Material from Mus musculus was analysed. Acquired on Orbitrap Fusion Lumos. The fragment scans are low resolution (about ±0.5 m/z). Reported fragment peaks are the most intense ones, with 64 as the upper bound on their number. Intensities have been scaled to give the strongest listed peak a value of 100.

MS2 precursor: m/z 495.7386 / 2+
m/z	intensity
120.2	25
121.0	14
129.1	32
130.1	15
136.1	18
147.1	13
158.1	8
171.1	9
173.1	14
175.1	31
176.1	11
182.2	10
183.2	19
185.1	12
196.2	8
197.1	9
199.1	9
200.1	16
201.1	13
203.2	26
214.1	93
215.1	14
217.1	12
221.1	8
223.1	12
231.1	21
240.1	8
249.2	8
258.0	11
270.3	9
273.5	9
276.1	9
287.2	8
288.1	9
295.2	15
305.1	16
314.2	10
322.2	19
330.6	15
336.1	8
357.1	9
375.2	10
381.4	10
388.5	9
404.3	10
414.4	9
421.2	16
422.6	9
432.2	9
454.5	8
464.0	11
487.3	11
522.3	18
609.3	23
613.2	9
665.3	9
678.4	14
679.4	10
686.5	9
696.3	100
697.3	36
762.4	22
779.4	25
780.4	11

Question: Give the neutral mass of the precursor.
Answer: 989.463 Da, where the mass equals 2 times (m/z − 1.00728).

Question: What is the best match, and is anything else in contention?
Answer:
* FM[Oxidation]SSTVFR: confident

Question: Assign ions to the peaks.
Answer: 158.1: y1-NH3+, 175.1: y1+, 295.2: b2+, 305.1: y2-NH3+ or y5++, 322.2: y2+, 421.2: y3+, 522.3: y4+, 609.3: y5+, 696.3: y6+, 697.3: y6+ M+1

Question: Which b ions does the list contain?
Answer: b2.

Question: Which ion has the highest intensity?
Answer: m/z 696.3, ion y6+, the last 6 residues (SSTVFR), charge 1+.

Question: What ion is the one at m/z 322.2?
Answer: m/z 322.2 corresponds to y2+, i.e. the last 2 residues (FR), charge 1+.